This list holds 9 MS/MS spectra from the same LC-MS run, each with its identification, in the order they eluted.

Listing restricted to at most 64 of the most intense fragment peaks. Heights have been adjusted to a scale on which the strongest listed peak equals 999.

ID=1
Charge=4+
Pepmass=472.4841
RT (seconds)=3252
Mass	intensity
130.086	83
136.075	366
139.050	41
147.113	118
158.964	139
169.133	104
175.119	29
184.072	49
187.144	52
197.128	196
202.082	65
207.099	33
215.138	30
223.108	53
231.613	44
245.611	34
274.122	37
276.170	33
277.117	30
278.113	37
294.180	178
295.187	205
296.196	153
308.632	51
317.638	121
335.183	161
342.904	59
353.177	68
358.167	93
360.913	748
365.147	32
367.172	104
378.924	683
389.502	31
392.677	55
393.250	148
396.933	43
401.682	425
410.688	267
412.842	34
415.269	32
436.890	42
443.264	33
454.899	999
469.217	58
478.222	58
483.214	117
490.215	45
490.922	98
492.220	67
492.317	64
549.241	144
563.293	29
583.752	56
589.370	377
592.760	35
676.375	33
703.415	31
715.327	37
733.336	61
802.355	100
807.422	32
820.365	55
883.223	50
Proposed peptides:
#1 HSQHGSVSYNSNPVVFK - 0.99
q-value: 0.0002
Assigned peaks: y1 147.113 | y2 294.180 | y3 393.250 | y3^2+ 197.128 | y4 492.317 | y5 589.370 | y5^2+ 295.187 | y6 703.415 | b4 490.215 | b4^2+ 245.611 | b5^2+ 274.122 | b6^2+ 317.638 | b7 733.336 | b7^2+ 367.172 | b8 820.365 | b8^2+ 410.688 | b9^2+ 492.220 | b10^2+ 549.241 | b11^2+ 592.760 | y1-NH3 130.086 | y2-H2O 276.170 | b6-H2O^2+ 308.632 | b7-H2O 715.327 | b7-H2O^2+ 358.167 | b8-H2O 802.355 | b8-H2O^2+ 401.682 | b9-H2O^2+ 483.214 | b11-H2O^2+ 583.752 | internal NS-H2O 184.072 | internal NS 202.082 | internal YN 278.113 | internal PVV 296.196 | internal SYN 365.147 | internal PVVF 443.264 | Imm-Y 136.075

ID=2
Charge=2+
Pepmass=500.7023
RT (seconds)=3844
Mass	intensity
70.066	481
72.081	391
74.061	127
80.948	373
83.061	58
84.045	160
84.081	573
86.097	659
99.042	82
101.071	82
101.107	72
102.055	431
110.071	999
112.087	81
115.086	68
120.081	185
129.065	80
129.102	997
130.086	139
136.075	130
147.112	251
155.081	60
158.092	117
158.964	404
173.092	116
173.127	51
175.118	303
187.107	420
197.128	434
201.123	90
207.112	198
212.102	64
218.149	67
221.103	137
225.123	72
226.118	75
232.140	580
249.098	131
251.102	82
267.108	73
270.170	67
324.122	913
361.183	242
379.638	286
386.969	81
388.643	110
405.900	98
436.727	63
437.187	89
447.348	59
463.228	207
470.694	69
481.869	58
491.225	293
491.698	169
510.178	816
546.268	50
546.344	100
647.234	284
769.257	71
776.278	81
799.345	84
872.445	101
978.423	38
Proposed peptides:
#1 [-17.0265]-QIEHC[+45.9877]EGR - 0.90
Assigned peaks: y1 175.118 | y2 232.140 | y3 361.183 | y4 510.178 | y5 647.234 | y5^2+ 324.122 | y6 776.278 | y6^2+ 388.643 | b2 225.123 | b4 491.225 | b6 769.257 | y1-NH3 158.092 | y6-H2O^2+ 379.638 | b2-H2O 207.112 | a1 84.045 | a2 197.128 | a4 463.228 | p-H2O^2+ 491.698 | internal EH-H2O 249.098 | internal EH 267.108 | Imm-L/I 86.097 | Imm-Q 101.071 | Imm-E 102.055 | Imm-H 110.071 | Imm-R-NH3 112.087

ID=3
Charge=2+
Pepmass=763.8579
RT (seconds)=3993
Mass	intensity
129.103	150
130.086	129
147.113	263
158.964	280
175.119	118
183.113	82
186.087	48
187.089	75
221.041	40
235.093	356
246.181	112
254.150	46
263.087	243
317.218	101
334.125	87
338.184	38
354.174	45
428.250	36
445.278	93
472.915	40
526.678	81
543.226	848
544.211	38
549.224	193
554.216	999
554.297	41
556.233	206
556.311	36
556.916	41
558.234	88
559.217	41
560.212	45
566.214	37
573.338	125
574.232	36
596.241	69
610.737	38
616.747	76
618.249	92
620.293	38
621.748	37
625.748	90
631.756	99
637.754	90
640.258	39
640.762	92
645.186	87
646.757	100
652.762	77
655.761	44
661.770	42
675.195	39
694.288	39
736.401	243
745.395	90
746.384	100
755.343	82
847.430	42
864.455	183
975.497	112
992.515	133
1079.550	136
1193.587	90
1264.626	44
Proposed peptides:
#1 IC[+45.9877]ANSQQYQQAVK - 0.90
Assigned peaks: y1 147.113 | y2 246.181 | y3 317.218 | y4 445.278 | y5 573.338 | y6 736.401 | y7 864.455 | y8 992.515 | y9 1079.550 | y10 1193.587 | y11 1264.626 | b2 263.087 | b3 334.125 | y1-H2O 129.103 | y1-NH3 130.086 | y4-NH3 428.250 | y5-NH3 556.311 | y7-NH3 847.430 | y8-NH3 975.497 | a2 235.093 | p-NH3^2+ 755.343

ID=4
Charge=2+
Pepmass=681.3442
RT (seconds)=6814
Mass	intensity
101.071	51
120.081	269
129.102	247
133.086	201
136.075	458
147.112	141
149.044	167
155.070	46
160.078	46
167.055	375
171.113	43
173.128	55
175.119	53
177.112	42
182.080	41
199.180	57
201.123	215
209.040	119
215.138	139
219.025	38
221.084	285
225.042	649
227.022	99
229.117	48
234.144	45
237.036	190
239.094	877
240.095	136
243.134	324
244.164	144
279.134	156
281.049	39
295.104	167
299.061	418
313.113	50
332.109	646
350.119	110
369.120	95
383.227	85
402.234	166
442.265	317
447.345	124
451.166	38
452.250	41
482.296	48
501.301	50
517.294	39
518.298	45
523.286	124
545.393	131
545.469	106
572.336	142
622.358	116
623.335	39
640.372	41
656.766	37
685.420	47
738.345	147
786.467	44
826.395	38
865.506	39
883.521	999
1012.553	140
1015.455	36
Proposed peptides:
#1 C[+45.9877]SLEPTLAVSAPK - 0.90
Assigned peaks: y1 147.112 | y2 244.164 | y4 402.234 | y5 501.301 | y6 572.336 | y7 685.420 | y8 786.467 | y9 883.521 | y9^2+ 442.265 | y10 1012.553 | b2 237.036 | b3 350.119 | y1-H2O 129.102 | y9-H2O 865.506 | b2-H2O 219.025 | b3-H2O 332.109 | a2 209.040 | internal PTLA 383.227 | internal PTLAV 482.296

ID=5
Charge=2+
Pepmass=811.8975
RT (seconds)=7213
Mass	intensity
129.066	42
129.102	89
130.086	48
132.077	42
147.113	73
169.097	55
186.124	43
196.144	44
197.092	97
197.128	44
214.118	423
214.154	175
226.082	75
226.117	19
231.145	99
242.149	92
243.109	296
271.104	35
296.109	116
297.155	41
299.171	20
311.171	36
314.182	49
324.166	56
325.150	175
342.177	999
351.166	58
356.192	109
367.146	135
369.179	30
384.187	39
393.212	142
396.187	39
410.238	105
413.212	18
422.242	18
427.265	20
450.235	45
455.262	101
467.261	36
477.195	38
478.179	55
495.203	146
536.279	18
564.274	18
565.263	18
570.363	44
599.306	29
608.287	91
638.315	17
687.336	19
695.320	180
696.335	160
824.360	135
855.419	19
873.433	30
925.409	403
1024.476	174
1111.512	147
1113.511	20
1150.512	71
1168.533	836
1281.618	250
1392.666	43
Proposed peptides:
#1 VNQIGSVTESLQAC[+45.9877]K - 0.85
Assigned peaks: y1 147.113 | y2 296.109 | y3 367.146 | y4 495.203 | y5 608.287 | y6 695.320 | y7 824.360 | y8 925.409 | y9 1024.476 | y10 1111.512 | y11 1168.533 | y12 1281.618 | b2 214.118 | b3 342.177 | b4 455.262 | y1-H2O 129.102 | y1-NH3 130.086 | y4-H2O 477.195 | y4-NH3 478.179 | y11-H2O 1150.512 | y13-H2O^2+ 696.335 | b2-NH3 197.092 | b3-H2O 324.166 | b3-NH3 325.150 | a2 186.124 | a3 314.182 | a4 427.265 | internal QI-CO 214.154 | internal QI 242.149 | internal NQ 243.109 | internal QIG 299.171 | internal NQI 356.192 | internal NQIG 413.212

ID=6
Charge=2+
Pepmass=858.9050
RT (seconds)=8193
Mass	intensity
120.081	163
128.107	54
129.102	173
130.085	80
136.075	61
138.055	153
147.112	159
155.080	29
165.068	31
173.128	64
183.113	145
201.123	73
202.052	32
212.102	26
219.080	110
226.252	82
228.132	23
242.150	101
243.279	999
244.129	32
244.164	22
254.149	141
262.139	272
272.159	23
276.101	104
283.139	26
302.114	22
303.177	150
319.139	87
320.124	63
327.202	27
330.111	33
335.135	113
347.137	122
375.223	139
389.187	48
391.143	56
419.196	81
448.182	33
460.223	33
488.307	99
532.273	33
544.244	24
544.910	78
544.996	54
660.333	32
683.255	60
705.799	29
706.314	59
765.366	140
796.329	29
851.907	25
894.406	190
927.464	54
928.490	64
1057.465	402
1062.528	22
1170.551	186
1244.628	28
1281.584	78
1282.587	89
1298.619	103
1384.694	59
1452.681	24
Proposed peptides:
#1 VTAM[+15.9949]QLYEC[+45.9877]QLIDK - 0.90
Assigned peaks: y1 147.112 | y2 262.139 | y3 375.223 | y4 488.307 | y6 765.366 | y7 894.406 | y8 1057.465 | y9 1170.551 | y10 1298.619 | b2 201.123 | b3 272.159 | b4 419.196 | b6 660.333 | y1-H2O 129.102 | y1-NH3 130.085 | y2-H2O 244.129 | y10-NH3 1281.584 | y12-CH4SO 1452.681 | b2-H2O 183.113 | b3-H2O 254.149 | a2 173.128 | a3 244.164 | internal AM[+15.9949] 219.080 | internal QL 242.150 | internal M[+15.9949]Q 276.101 | internal TAM[+15.9949]-H2O 302.114 | internal TAM[+15.9949] 320.124 | internal AM[+15.9949]Q 347.137 | internal M[+15.9949]QL 389.187 | internal C[+45.9877]QL 391.143 | internal TAM[+15.9949]Q 448.182 | internal AM[+15.9949]QL 460.223 | Imm-Y 136.075 | y10-NH3 iso1 1282.587

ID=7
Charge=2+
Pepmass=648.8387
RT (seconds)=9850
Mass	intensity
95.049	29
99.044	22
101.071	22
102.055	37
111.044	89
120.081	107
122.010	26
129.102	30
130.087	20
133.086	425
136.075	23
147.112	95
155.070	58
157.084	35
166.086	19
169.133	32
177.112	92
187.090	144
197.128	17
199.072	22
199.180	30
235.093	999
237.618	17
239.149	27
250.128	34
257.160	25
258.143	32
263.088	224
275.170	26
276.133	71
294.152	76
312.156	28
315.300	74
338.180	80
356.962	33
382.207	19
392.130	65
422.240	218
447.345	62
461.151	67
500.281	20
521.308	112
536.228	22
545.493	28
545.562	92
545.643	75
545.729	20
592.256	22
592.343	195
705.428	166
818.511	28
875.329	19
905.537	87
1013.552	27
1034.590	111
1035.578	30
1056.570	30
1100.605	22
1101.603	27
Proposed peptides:
#1 C[+45.9877]IESLIAVFQK - 0.90
Assigned peaks: y1 147.112 | y2 275.170 | y3 422.240 | y4 521.308 | y5 592.343 | y6 705.428 | y7 818.511 | y8 905.537 | y9 1034.590 | b2 263.088 | b3 392.130 | y1-H2O 129.102 | y1-NH3 130.087 | y2-H2O 257.160 | y2-NH3 258.143 | b4-H2O 461.151 | a1 122.010 | a2 235.093 | internal FQ 276.133 | Imm-Q 101.071 | Imm-E 102.055 | Imm-F 120.081

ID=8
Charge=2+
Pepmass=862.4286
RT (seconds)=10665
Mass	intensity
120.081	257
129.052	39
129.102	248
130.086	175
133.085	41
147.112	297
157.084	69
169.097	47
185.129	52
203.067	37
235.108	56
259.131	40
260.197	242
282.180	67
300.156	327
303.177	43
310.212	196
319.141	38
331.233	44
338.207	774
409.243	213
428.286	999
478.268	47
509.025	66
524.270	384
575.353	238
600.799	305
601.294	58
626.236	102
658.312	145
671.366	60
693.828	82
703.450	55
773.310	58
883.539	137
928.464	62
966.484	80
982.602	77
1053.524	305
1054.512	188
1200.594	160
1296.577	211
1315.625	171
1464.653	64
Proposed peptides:
#1 [-17.0265]-QLLADFSC[+45.9877]NKFPAIK - 0.90
Assigned peaks: y1 147.112 | y2 260.197 | y3 331.233 | y4 428.286 | y5 575.353 | y6 703.450 | y8 966.484 | y9 1053.524 | y10 1200.594 | y10^2+ 600.799 | y11 1315.625 | y11^2+ 658.312 | y12^2+ 693.828 | b3 338.207 | b4 409.243 | b5 524.270 | b11 1296.577 | b13 1464.653 | y1-H2O 129.102 | y1-NH3 130.086 | a3 310.212 | internal PA 169.097 | internal LA 185.129 | internal FS 235.108 | internal PAI 282.180 | internal LAD 300.156 | Imm-F 120.081

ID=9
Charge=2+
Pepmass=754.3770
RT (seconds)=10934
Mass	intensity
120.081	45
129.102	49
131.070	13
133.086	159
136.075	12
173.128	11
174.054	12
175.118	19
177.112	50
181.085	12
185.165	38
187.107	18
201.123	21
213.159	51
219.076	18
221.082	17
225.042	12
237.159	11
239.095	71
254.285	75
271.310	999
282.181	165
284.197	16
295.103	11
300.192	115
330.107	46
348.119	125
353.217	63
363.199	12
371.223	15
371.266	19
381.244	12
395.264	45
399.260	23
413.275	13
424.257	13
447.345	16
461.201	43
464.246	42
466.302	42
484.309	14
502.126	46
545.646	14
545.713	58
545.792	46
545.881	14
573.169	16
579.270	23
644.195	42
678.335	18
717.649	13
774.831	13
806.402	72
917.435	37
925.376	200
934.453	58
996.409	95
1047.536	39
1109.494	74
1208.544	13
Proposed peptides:
#1 VSLVLAPALAAC[+45.9877]GC[+45.9877]K - 0.90
Assigned peaks: y4 502.126 | y5 573.169 | y6 644.195 | y9 925.376 | y10 996.409 | y11 1109.494 | y12 1208.544 | b2 187.107 | b3 300.192 | b4 399.260 | y1-H2O 129.102 | b3-H2O 282.181 | b4-H2O 381.244 | a4 371.266 | internal VLA 284.197 | internal LAPA 353.217 | internal SLVL 413.275 | internal PALAA 424.257

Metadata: Digest: trypsin. Instrument: Q Exactive; fragmentation: HCD.